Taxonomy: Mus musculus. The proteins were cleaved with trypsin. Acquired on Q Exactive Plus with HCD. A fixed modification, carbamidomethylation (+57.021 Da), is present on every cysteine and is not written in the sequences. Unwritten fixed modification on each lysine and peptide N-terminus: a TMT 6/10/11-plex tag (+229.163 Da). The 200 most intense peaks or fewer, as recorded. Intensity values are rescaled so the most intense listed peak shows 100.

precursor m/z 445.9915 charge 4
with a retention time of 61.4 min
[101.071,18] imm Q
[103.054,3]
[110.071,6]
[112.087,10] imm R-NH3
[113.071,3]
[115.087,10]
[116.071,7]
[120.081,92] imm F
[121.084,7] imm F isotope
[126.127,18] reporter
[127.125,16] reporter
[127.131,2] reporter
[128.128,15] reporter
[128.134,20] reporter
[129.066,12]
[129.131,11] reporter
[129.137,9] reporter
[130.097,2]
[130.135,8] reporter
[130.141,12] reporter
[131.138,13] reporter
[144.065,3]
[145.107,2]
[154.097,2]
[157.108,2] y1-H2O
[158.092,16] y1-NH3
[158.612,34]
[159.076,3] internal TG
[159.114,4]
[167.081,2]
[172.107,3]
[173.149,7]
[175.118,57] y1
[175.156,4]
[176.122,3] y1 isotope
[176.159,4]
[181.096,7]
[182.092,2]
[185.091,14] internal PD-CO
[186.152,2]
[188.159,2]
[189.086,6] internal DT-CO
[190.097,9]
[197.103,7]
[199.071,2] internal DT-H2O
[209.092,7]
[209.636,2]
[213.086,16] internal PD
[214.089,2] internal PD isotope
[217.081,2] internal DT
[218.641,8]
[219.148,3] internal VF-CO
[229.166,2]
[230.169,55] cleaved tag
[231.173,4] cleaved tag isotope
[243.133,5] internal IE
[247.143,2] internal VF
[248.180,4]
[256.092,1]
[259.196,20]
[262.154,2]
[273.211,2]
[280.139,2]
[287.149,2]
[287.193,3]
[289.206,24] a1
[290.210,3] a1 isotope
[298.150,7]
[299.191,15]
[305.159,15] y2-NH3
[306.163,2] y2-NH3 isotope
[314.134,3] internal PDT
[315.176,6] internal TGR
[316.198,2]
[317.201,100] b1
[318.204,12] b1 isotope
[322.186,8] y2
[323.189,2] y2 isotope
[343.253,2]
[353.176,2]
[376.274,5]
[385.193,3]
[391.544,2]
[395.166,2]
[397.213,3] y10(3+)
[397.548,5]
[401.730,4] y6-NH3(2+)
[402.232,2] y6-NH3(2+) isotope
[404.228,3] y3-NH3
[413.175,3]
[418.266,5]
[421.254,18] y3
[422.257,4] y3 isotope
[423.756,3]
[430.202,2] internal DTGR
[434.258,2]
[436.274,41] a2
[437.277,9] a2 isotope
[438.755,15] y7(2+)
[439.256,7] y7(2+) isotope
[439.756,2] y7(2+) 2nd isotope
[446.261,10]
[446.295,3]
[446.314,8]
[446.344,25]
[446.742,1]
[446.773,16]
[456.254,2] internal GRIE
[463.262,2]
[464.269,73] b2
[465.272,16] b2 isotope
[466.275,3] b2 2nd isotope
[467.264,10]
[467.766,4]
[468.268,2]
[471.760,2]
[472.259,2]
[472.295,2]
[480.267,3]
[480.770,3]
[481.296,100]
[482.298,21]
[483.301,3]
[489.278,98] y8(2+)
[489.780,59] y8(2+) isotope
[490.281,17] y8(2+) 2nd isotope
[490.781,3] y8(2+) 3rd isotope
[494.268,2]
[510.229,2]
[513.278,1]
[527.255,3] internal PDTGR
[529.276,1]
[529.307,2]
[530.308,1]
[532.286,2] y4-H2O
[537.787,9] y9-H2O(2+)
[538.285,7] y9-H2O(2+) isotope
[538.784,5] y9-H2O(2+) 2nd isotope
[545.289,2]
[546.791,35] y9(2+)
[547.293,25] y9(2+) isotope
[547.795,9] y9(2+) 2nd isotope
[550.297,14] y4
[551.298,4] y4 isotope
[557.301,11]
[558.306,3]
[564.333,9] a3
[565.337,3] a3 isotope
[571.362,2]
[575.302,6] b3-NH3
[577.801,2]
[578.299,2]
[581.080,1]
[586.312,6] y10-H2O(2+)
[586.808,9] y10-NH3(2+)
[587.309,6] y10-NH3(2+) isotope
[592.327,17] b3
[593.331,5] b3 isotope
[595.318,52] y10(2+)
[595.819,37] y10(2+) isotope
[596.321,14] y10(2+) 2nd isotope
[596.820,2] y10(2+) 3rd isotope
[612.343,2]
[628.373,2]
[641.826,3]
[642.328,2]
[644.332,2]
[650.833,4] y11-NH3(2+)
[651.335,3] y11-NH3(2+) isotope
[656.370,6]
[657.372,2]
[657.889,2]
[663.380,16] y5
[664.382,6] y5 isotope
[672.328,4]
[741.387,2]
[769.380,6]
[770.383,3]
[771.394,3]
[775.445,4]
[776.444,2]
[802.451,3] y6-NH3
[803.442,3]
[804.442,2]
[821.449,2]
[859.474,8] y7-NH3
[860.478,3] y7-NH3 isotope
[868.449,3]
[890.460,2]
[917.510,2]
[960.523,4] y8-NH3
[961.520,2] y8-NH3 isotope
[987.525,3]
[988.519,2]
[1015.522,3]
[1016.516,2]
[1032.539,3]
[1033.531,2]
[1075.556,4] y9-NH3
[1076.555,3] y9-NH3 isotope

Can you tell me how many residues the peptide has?
Residues: 13.

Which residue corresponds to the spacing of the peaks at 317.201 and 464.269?
Measured gap 147.068 versus residue mass 147.068: a match to phenylalanine (F).

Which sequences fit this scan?
SFQPDTGRIEVFR
Chance of being right: 99%
Lower-ranked matches: none

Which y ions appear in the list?
y1, y2, y3, y4, y5, y7, y8, y9 and y10.

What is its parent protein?
Pyruvate carboxylase, mitochondrial (Pc, Q05920), residues 386 to 398; it is shared, with other genes numbering 1.

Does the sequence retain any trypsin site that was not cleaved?
After R8; 1 in total.

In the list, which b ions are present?
b1, b2 and b3.